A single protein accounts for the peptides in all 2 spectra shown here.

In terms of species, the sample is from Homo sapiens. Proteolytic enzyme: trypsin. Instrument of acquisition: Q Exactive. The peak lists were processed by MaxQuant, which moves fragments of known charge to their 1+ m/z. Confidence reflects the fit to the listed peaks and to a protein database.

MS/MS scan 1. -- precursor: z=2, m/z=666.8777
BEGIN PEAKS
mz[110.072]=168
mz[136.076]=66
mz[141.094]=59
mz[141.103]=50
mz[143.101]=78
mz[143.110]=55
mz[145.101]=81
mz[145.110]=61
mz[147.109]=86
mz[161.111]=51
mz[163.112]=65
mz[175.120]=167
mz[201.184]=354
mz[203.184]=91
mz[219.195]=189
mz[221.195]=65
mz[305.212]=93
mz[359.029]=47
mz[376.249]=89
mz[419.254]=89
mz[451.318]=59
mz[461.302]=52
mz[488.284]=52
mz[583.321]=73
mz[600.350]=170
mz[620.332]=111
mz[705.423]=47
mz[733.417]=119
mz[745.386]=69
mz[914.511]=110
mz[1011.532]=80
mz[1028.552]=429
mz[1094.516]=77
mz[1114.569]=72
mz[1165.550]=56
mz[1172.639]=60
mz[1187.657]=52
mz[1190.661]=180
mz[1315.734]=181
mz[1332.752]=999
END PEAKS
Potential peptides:
1) [iTRAQ8plex]-NSNIPTNLR (prob. 0.98)
Fragment assignments: 1332.75 is precursor, 600.35 is y5, 175.12 is y1, 733.42 is b4, 620.33 is b3, 914.51 is y8, 305.21 is cleaved tag, 419.25 is b1, 583.32 is y5-17, 488.28 is b2-18, 705.42 is a4

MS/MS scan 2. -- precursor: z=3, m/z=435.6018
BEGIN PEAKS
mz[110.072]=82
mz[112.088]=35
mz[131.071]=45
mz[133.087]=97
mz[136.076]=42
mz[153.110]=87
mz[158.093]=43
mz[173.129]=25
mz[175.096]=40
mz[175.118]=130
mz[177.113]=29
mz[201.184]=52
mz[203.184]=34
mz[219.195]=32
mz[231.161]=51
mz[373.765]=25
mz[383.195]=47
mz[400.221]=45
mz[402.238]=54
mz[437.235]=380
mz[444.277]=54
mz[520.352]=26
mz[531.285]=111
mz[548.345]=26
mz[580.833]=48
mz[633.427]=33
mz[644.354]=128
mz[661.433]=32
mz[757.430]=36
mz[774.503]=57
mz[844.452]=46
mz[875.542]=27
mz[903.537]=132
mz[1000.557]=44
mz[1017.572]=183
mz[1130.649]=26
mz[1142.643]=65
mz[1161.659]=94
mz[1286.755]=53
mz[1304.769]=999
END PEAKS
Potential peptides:
1) [iTRAQ8plex]-RSILENLR (prob. 0.99)
Fragment assignments: 175.12 is y1, 531.29 is y4, 774.50 is b4, 402.24 is y3, 231.16 is b1^2, 1000.56 is b6-17, 158.09 is y1-17, 112.09 is imm(R-17), 633.43 is a3, 661.43 is b3, 520.35 is a2, 548.35 is b2

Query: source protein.
Fibrinogen beta chain (FGB, P02675).

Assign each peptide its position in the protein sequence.
NSNIPTNLR (188-196), RSILENLR (199-206).

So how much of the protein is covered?
Coverage by residue: 17 of 491 (3%).